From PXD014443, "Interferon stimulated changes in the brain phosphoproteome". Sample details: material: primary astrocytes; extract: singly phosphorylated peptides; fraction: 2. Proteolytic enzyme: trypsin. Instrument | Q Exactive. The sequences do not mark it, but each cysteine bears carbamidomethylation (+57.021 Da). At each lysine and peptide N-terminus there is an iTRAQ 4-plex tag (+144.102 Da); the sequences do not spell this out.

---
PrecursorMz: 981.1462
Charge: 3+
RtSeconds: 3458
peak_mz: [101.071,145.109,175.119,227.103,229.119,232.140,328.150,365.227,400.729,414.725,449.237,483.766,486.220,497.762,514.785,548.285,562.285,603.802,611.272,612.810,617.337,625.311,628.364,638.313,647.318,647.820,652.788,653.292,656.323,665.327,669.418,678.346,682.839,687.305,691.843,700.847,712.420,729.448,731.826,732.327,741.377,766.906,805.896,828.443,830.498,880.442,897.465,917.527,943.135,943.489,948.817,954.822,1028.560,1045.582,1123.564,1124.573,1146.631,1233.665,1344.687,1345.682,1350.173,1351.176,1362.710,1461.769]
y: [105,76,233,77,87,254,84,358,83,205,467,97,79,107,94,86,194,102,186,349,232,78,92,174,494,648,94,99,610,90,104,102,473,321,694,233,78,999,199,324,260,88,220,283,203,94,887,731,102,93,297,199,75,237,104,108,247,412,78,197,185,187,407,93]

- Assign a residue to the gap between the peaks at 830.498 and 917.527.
  Subtraction gives 87.029, which matches the residue mass of serine (S) (87.032).

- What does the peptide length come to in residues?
  Peptide length = 24 residues.

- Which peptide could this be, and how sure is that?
  1. AQQRAES[Phospho]PETSAVESTQSTPQKGR - 99%

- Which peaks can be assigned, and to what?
  175.119 [y1], 232.140 [y2], 729.448 [y5], 365.227 [y5(2+)], 830.498 [y6], 917.527 [y7], 1045.582 [y8], 1146.631 [y9], 1233.665 [y10], 617.337 [y10(2+)], 1362.710 [y11], 1461.769 [y12], 766.906 [y13(2+)], 628.364 [b4], 828.443 [b6], 414.725 [b6(2+)], 611.272 [b9(2+)], 712.420 [y5-NH3], 1028.560 [y8-NH3], 514.785 [y8-NH3(2+)], 1344.687 [y11-H2O], 1345.682 [y11-NH3], 897.465 [b7-H3PO4], 449.237 [b7-H3PO4(2+)], 497.762 [b8-H3PO4(2+)], 1123.564 [b9-H3PO4], 562.285 [b9-H3PO4(2+)], 612.810 [b10-H3PO4(2+)], 652.788 [b10-H2O(2+)], 656.323 [b11-H3PO4(2+)], 691.843 [b12-H3PO4(2+)], 731.826 [b12-H2O(2+)], 741.377 [b13-H3PO4(2+)], 805.896 [b14-H3PO4(2+)], 227.103 [int(PE)], 229.119 [int(VE)], 328.150 [int(PET)], 486.220 [int(PETSA)], 101.071 [imm(Q)], 145.109 [cleaved tag], 653.292 [b10-H2O(2+)+i], 732.327 [b12-H2O(2+)+i], 1124.573 [b9-H3PO4+i]

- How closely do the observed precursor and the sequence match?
  m/z calculated: 981.1467. Resulting error: -0.5 ppm.